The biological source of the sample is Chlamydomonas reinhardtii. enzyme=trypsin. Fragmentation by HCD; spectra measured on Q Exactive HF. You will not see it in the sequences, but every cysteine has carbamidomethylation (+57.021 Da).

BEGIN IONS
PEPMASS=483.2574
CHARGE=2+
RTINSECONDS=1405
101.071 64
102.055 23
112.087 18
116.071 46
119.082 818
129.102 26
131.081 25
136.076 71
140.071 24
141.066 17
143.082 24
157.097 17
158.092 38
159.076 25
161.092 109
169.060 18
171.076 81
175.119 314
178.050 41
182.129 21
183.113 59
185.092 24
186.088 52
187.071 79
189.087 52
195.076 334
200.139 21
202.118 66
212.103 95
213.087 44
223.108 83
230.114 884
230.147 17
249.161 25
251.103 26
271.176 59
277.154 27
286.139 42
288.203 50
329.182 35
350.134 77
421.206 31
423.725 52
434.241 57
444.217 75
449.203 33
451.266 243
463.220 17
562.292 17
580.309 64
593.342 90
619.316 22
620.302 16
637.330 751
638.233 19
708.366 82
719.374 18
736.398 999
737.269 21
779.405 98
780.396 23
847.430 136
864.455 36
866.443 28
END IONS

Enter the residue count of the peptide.
It contains 8 residues.

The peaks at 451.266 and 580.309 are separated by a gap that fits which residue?
Difference 129.043, in line with glutamate (E) (residue mass 129.043).

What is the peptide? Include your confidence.
TQVGEYIR
Assignment confidence: 0.99

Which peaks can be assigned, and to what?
{"y6": 736.398, "b2": 230.114, "y5": 637.330, "y1": 175.119, "y3": 451.266, "y7-NH3": 847.430, "b2-H2O": 212.103, "internal GE": 187.071, "internal GEY": 350.134, "immonium Y": 136.076, "a2": 202.118, "y4": 580.309, "immonium Q": 101.071, "y2-NH3": 271.176, "y3-NH3": 434.241, "y7-H2O^2+": 423.725, "y2": 288.203, "b2-NH3": 213.087, "internal VGE": 286.139, "y1-NH3": 158.092, "y7": 864.455, "b3": 329.182, "internal VGEY": 449.203, "internal YI": 277.154, "internal VG-CO": 129.102, "internal GE-CO": 159.076, "internal YI-CO": 249.161, "immonium E": 102.055, "y5-H2O": 619.316, "y6-NH3": 719.374, "immonium R-NH3": 112.087, "internal GE-H2O": 169.060, "y4-H2O": 562.292, "internal GEYI": 463.220, "internal VG": 157.097, "y5-NH3": 620.302}

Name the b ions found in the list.
b2 and b3.

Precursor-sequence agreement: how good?
With a calculated m/z of 483.2562, the error comes to +2.5 ppm.

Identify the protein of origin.
Dynein gamma chain, flagellar outer arm (ODA2, Q39575), residues 973 to 980.